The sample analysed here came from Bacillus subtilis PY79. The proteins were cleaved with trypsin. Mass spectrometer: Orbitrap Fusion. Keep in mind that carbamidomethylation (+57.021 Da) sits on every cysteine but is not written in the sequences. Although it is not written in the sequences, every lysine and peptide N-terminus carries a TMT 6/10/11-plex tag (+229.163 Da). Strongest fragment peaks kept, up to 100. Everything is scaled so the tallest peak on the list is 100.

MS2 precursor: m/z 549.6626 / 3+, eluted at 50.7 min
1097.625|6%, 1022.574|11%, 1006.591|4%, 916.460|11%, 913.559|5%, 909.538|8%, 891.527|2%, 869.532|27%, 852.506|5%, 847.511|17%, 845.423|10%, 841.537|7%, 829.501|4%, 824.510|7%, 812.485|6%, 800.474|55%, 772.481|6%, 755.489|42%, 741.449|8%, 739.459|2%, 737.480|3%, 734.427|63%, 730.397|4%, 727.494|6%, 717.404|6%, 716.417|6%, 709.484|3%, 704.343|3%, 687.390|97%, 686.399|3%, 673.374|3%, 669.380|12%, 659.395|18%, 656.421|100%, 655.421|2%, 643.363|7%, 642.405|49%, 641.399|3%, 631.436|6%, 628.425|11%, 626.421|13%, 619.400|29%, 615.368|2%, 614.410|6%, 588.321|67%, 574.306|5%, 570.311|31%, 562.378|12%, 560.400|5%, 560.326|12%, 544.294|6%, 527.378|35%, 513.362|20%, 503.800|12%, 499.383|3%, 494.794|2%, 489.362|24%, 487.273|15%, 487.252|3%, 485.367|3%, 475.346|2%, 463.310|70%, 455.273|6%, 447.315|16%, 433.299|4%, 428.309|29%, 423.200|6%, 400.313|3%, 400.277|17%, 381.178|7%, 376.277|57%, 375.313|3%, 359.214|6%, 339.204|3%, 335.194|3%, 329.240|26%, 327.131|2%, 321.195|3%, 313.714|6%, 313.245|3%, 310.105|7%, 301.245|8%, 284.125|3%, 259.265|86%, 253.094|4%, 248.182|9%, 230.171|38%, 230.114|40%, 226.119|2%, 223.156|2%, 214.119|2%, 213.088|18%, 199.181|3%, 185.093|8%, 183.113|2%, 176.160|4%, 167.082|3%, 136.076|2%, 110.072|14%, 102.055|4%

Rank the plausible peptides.
EQTVIIN[Deamidated]GVSK (confidence 99%)

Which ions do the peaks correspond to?
102.055: immonium E, 223.156: y2-18^2, 230.171: whole tag, 359.214: b1, 376.277: y1, 463.310: y2, 487.273: b2, 560.326: a3, 562.378: y3, 570.311: b3-18, 588.321: b3, 619.400: y4, 659.395: a4, 669.380: b4-18, 687.390: b4, 716.417: y5-18, 717.404: y5-17, 734.427: y5, 772.481: a5, 800.474: b5, 829.501: y6-18, 847.511: y6, 913.559: b6

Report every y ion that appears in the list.
y1, y2, y3, y4, y5 and y6.

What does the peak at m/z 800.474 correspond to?
The signal at m/z 800.474 is annotated b5: the first 5 residues (EQTVI), charge 1+.

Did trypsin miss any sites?
None present.